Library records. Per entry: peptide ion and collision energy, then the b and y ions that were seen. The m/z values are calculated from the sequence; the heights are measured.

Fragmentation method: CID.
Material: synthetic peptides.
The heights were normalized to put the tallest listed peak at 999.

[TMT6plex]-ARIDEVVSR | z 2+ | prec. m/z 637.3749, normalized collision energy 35
<peaks>
(230.65, 40) [y4^2]
(262.15, 20) [y2]
(301.21, 30) [b1]
(343.21, 130) [b4^2]
(361.22, 20) [y3]
(407.73, 60) [b5^2]
(457.31, 130) [b2]
(460.29, 360) [y4]
(487.27, 40) [y8^2]
(506.80, 110) [b7^2]
(550.32, 130) [b8^2]
(570.39, 30) [b3]
(589.33, 879) [y5]
(685.42, 999) [b4]
(704.36, 50) [y6]
(814.46, 230) [b5]
(817.44, 120) [y7]
(913.53, 70) [b6]
(973.54, 10) [y8]
(1012.60, 100) [b7]
(1099.63, 190) [b8]
</peaks>

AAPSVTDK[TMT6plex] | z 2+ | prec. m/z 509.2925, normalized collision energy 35
<peaks>
(376.28, 30) [y1]
(426.23, 40) [b5]
(438.26, 999) [y6^2]
(473.77, 10) [y7^2]
(491.30, 80) [y2]
(527.28, 20) [b6]
(592.35, 170) [y3]
(642.31, 10) [b7]
(691.42, 20) [y4]
</peaks>

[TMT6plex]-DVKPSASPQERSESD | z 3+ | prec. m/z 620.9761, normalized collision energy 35
<peaks>
(221.08, 37) [y2]
(297.13, 37) [y5^2]
(335.21, 148) [b4^2]
(345.20, 259) [b1]
(378.73, 37) [b5^2]
(414.24, 222) [b6^2]
(425.68, 74) [y7^2]
(444.27, 518) [b2]
(457.76, 370) [b7^2]
(474.21, 703) [y8^2]
(506.29, 222) [b8^2]
(517.72, 185) [y9^2]
(553.24, 222) [y10^2]
(570.32, 222) [b9^2]
(572.36, 962) [b3]
(593.25, 370) [y5]
(645.28, 629) [y12^2]
(669.41, 74) [b4]
(709.33, 74) [y13^2]
(712.89, 148) [b11^2]
(722.30, 148) [y6]
(756.45, 37) [b5]
(758.87, 296) [y14^2]
(820.93, 370) [b13^2]
(827.48, 148) [b6]
(850.35, 111) [y7]
(914.51, 222) [b7]
(947.41, 999) [y8]
(1011.57, 37) [b8]
(1034.44, 185) [y9]
(1105.48, 74) [y10]
(1192.51, 74) [y11]
(1289.56, 74) [y12]
</peaks>

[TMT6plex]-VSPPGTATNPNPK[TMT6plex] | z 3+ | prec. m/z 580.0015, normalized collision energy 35
<peaks>
(237.17, 39) [y2^2]
(329.24, 39) [b1]
(342.72, 960) [y4^2]
(376.28, 98) [y1]
(399.74, 157) [y5^2]
(416.27, 59) [b2]
(450.26, 98) [y6^2]
(473.33, 901) [y2]
(485.78, 59) [y7^2]
(513.32, 59) [b3]
(536.30, 98) [y8^2]
(564.81, 372) [y9^2]
(587.37, 98) [y3]
(610.38, 59) [b4]
(613.34, 20) [y10^2]
(667.40, 39) [b5]
(684.42, 999) [y4]
(705.38, 20) [y12^2]
(768.45, 78) [b6]
(798.47, 78) [y5]
(839.48, 118) [b7]
(899.51, 20) [y6]
(940.53, 137) [b8]
(1054.57, 450) [b9]
</peaks>

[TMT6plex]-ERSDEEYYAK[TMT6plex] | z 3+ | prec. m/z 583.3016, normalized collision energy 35
<peaks>
(258.16, 50) [b2^2]
(301.68, 40) [b3^2]
(305.69, 20) [y3^2]
(359.19, 130) [b4^2]
(359.21, 999) [b1]
(376.28, 300) [y1]
(387.22, 30) [y4^2]
(423.71, 300) [b5^2]
(447.31, 509) [y2]
(451.74, 10) [y5^2]
(488.23, 949) [b6^2]
(515.31, 20) [b2]
(516.27, 20) [y6^2]
(569.76, 300) [b7^2]
(573.78, 470) [y7^2]
(602.35, 10) [b3]
(610.38, 370) [y3]
(617.30, 10) [y8^2]
(651.30, 330) [b8^2]
(686.81, 90) [b9^2]
(717.37, 30) [b4]
(773.44, 260) [y4]
(846.42, 20) [b5]
(902.48, 90) [y5]
(975.46, 70) [b6]
(1031.52, 180) [y6]
(1138.52, 50) [b7]
(1301.58, 10) [b8]
(1372.62, 10) [b9]
</peaks>

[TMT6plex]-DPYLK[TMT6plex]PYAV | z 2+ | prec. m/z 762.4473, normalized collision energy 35
<peaks>
(345.20, 749) [b1]
(442.25, 20) [b2]
(449.24, 90) [y4]
(538.33, 999) [b5^2]
(586.86, 40) [b6^2]
(590.35, 70) [y8^2]
(605.31, 80) [b3]
(668.39, 490) [b7^2]
(703.91, 919) [b8^2]
(718.40, 190) [b4]
(806.50, 210) [y5]
(919.58, 100) [y6]
(1075.66, 170) [b5]
(1082.64, 30) [y7]
(1179.70, 869) [y8]
</peaks>

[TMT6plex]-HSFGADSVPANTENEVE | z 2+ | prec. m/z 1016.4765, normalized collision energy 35
<peaks>
(367.23, 30) [b1]
(376.17, 10) [y3]
(454.26, 40) [b2]
(490.21, 10) [y4]
(599.81, 20) [b10^2]
(601.33, 60) [b3]
(619.26, 40) [y5]
(656.83, 20) [b11^2]
(658.35, 40) [b4]
(707.35, 40) [b12^2]
(720.30, 40) [y6]
(729.39, 100) [b5]
(771.87, 80) [b13^2]
(828.89, 100) [b14^2]
(834.35, 30) [y7]
(844.42, 440) [b6]
(893.42, 649) [b15^2]
(905.38, 10) [y8]
(931.45, 270) [b7]
(942.95, 739) [b16^2]
(1002.44, 679) [y9]
(1030.52, 999) [b8]
(1101.51, 30) [y10]
(1127.57, 20) [b9]
(1188.54, 70) [y11]
(1198.61, 60) [b10]
(1312.65, 60) [b11]
(1413.70, 20) [b12]
(1431.62, 10) [y14]
(1542.74, 40) [b13]
</peaks>

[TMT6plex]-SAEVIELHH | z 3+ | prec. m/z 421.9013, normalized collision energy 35
<peaks>
(156.08, 937) [y1]
(324.68, 250) [y5^2]
(374.21, 187) [y6^2]
(388.24, 62) [b2]
(406.22, 312) [y3]
(438.73, 250) [y7^2]
(517.28, 812) [b3]
(535.26, 687) [y4]
(554.81, 125) [b8^2]
(616.35, 999) [b4]
(648.35, 312) [y5]
(729.43, 125) [b5]
</peaks>

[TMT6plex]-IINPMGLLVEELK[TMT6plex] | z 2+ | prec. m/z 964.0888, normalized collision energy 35
<peaks>
(343.25, 300) [b1]
(376.28, 190) [y1]
(456.34, 330) [b2]
(489.36, 240) [y2]
(570.38, 609) [b3]
(618.40, 250) [y3]
(667.43, 70) [b4]
(679.40, 30) [y10^2]
(747.45, 350) [y4]
(798.47, 160) [b5]
(846.51, 260) [y5]
(855.50, 210) [b6]
(968.58, 130) [b7]
(1072.68, 100) [y7]
(1081.66, 240) [b8]
(1129.70, 320) [y8]
(1180.73, 210) [b9]
(1260.74, 100) [y9]
(1309.78, 160) [b10]
(1357.80, 999) [y10]
(1438.82, 190) [b11]
(1471.84, 500) [y11]
(1551.90, 130) [b12]
(1584.92, 430) [y12]
</peaks>

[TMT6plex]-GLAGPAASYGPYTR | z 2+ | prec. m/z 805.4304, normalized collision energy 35
<peaks>
(276.17, 30) [y2]
(287.19, 380) [b1]
(400.28, 719) [b2]
(422.20, 10) [y7^2]
(471.31, 799) [b3]
(528.33, 589) [b4]
(536.28, 130) [y4]
(541.77, 10) [y10^2]
(593.30, 200) [y5]
(625.39, 30) [b5]
(696.42, 290) [b6]
(756.37, 170) [y6]
(767.46, 539) [b7]
(843.40, 330) [y7]
(854.49, 320) [b8]
(914.44, 200) [y8]
(985.47, 70) [y9]
(1017.56, 340) [b9]
(1074.58, 440) [b10]
(1082.53, 619) [y10]
(1139.55, 999) [y11]
(1210.59, 779) [y12]
(1323.67, 150) [y13]
(1334.69, 90) [b12]
(1435.74, 180) [b13]
</peaks>

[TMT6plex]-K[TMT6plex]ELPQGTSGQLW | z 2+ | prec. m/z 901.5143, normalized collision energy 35
<peaks>
(556.35, 30) [b6^2]
(587.43, 40) [b1]
(606.87, 70) [b7^2]
(650.39, 80) [b8^2]
(678.90, 90) [b9^2]
(716.47, 130) [b2]
(742.93, 999) [b10^2]
(748.36, 20) [y7]
(799.47, 519) [b11^2]
(829.55, 270) [b3]
(973.47, 140) [y9]
(1054.67, 90) [b5]
(1086.56, 30) [y10]
(1111.69, 30) [b6]
(1212.74, 50) [b7]
(1299.77, 20) [b8]
(1356.79, 30) [b9]
(1484.85, 20) [b10]
</peaks>

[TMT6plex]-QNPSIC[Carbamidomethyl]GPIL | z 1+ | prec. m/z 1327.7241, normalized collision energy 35
<peaks>
(472.27, 250) [b2]
(559.29, 70) [y5]
(569.32, 50) [b3]
(656.36, 270) [b4]
(672.37, 20) [y6]
(769.44, 699) [b5]
(856.46, 310) [y8]
(929.47, 639) [b6]
(970.50, 120) [y9]
(986.49, 519) [b7]
(1083.55, 70) [b8]
(1196.63, 999) [b9]
</peaks>

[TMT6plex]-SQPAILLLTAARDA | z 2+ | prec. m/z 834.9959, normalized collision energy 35
<peaks>
(317.20, 160) [b1]
(359.20, 10) [y7^2]
(361.18, 20) [y3]
(415.74, 40) [y8^2]
(432.22, 30) [y4]
(445.26, 340) [b2]
(472.28, 70) [y9^2]
(503.26, 50) [y5]
(528.82, 70) [y10^2]
(542.31, 40) [b3]
(564.34, 10) [y11^2]
(604.30, 140) [y6]
(613.35, 200) [b4]
(676.90, 869) [y13^2]
(717.39, 160) [y7]
(726.43, 609) [b5]
(732.96, 999) [b12^2]
(790.47, 949) [b13^2]
(839.52, 170) [b6]
(943.56, 330) [y9]
(952.60, 220) [b7]
(1056.64, 100) [y10]
(1065.69, 170) [b8]
(1127.68, 50) [y11]
(1166.73, 70) [b9]
(1224.73, 839) [y12]
(1237.77, 20) [b10]
(1308.81, 40) [b11]
(1352.79, 110) [y13]
</peaks>